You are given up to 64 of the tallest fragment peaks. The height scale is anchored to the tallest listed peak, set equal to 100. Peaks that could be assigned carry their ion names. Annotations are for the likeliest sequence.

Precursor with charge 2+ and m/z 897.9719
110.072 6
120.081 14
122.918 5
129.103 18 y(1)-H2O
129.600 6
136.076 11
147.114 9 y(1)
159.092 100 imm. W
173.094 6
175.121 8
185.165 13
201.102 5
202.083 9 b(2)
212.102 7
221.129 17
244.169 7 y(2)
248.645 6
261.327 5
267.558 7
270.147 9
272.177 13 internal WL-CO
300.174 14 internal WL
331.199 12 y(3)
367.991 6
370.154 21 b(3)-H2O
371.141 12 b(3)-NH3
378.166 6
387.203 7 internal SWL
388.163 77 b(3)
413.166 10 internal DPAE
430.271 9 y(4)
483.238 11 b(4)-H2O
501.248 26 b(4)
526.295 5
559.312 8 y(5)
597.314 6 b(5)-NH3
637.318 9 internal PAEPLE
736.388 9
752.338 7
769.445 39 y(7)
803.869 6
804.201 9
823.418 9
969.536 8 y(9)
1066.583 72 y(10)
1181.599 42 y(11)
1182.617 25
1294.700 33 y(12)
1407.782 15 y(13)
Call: NSWLIDPAEPLEVSPK [99%]
Mods: none; Explained intensity: 74%; Source protein: Hydroxyacylglutathione hydrolase, mitochondrial (GLO4, Q12320); Residues: 38-53; Protein's organism: Saccharomyces cerevisiae; Observed mass: 1793.929 Da; Order not fixed by the main ion series: N1-S2, A8-E9, P10-L11

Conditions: The origin of the sample is Saccharomyces cerevisiae. The sample: material: mitochondria; genotype: wild type; method: Orbitrap Exploris 480, DDA positive mode. Digested with trypsin. The experiment used HCD for fragmentation.